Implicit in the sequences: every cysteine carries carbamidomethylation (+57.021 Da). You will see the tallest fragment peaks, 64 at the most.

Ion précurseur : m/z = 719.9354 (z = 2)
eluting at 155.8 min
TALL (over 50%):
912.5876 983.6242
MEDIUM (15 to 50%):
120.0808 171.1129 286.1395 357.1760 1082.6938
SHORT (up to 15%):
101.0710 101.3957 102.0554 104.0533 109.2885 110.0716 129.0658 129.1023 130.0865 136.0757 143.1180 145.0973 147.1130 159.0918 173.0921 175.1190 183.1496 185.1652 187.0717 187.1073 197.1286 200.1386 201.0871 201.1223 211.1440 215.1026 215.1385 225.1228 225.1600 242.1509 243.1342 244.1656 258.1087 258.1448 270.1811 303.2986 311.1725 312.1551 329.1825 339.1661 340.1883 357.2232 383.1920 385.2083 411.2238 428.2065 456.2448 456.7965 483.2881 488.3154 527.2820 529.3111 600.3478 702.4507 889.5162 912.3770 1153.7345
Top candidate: ADVAVAPLTITLVR
Confidence: 99%
Chemical formula: C65H115N17O19; Theoretical neutral mass: 1437.8555 Da; Share of listed intensity explained: 69%; Backbone bonds with an ion: 8 of 13; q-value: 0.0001; From protein: Glutamate receptor 1 (GRIA1, P42261); Organism: Homo sapiens; Order not fixed by the main ion series: A1-D2, P7-L8, T9-I10, T11-V13
Annotation:
143.1180  int. VA-CO
171.1129  int. VA
175.1190  y1
183.1496  int. PL-CO
187.0717  b2
187.1073  int. DV-CO
197.1286  int. LT-H2O
211.1440  int. PL
215.1026  int. DV
215.1385  int. LT
242.1509  int. AVA
258.1448  a3
270.1811  int. VAV
286.1395  b3
329.1825  a4
339.1661  b4-H2O
357.1760  b4
385.2083  int. DVAV
456.2448  b5
456.7965  y8(2+)
488.3154  y4
527.2820  b6
702.4507  y6
912.5876  y8
983.6242  y9
1082.6938  y10
1153.7345  y11

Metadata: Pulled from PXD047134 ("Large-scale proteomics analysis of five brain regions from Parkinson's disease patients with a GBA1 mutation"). Sampled organism(s): Homo sapiens. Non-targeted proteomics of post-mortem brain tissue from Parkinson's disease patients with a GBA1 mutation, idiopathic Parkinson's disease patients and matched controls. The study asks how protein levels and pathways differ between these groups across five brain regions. The sample: material: brain tissue; clinical group: idiopathic Parkinson's disease. The protease here was trypsin. For these measurements the instrument was Q Exactive HF and fragmentation was done by HCD.